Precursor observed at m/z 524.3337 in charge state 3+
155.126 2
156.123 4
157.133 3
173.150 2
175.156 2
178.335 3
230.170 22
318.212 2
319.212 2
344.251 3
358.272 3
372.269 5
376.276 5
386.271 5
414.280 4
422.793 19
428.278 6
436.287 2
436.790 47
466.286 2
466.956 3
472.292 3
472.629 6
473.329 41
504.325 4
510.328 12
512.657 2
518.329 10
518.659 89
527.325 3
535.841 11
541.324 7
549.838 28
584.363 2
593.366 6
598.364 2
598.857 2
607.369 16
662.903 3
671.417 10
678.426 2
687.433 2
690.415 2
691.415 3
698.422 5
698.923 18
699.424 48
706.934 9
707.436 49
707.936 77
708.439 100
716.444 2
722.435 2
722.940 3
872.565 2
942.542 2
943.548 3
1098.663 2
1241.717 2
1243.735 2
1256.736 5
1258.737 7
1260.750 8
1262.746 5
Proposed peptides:
#1 [TMT6plex]-RK[TMT6plex]EPEPK[TMT6plex]	98%
Elemental formula: C62[13C]12H126N15[15N]3O18
Theoretical neutral mass: 1569.9811 Da
Mass error: -1.2 ppm
Bond coverage: 5 of 6
Source protein: Flap endonuclease 1 (FEN1, P39748)
Protein positions: 355-361
Order taken from the database: P4-E5
Explained peaks: 230.170 tag ion | 372.269 b(2) 2+ | 376.276 y(1) | 386.271 b(1) | 428.278 b(3)-NH3 2+ | 436.790 b(3) 2+ | 473.329 y(2) | 518.329 prec-H2O 3+ | 518.659 prec-NH3 3+ | 541.324 b(5)-NH3 2+ | 549.838 b(5) 2+ | 584.363 y(3)-H2O | 593.366 y(6) 2+ | 598.364 b(6) 2+ | 699.424 y(4) | 872.565 b(3) | 1098.663 b(5)

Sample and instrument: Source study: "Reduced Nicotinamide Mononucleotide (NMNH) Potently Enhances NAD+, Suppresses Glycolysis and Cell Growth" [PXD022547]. Sample species: Homo sapiens. Experimental condition: material: cultured cells. The enzyme used for digestion was trypsin. The measurements used Orbitrap Fusion Lumos as the mass spectrometer and HCD for fragmentation.